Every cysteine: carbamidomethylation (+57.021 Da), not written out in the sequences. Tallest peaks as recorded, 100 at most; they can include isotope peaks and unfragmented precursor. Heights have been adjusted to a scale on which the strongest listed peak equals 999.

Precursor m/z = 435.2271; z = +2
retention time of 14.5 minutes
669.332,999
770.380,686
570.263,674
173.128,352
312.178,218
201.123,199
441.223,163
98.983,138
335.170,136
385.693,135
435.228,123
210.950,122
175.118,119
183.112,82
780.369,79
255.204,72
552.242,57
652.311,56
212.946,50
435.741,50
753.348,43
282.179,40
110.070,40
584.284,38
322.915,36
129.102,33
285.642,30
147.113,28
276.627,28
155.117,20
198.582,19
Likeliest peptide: VTVEEHR (prob. 0.99)
Calculated mass: 868.4403 Da | Intensity explained: 84% | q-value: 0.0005 | Species: Drosophila melanogaster | Order not fixed by the main ion series: none
Peak annotations: 175.118 = y1; 312.178 = y2; 441.223 = y3; 570.263 = y4; 669.332 = y5; 335.170 = y5++; 770.380 = y6; 385.693 = y6++; 201.123 = b2; 276.627 = y4-H2O++; 652.311 = y5-NH3; 753.348 = y6-NH3; 183.112 = b2-H2O; 282.179 = b3-H2O; 173.128 = a2; 435.228 = prec++; 110.070 = H immonium

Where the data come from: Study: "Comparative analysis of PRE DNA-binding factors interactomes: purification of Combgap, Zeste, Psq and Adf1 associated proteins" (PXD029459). Species sampled: Drosophila melanogaster. Recorded for this sample: strain: S2 cells; material: nuclear extract; extract: immunoprecipitation eluate. Protein cleavage by trypsin. MS used: Orbitrap Fusion Lumos.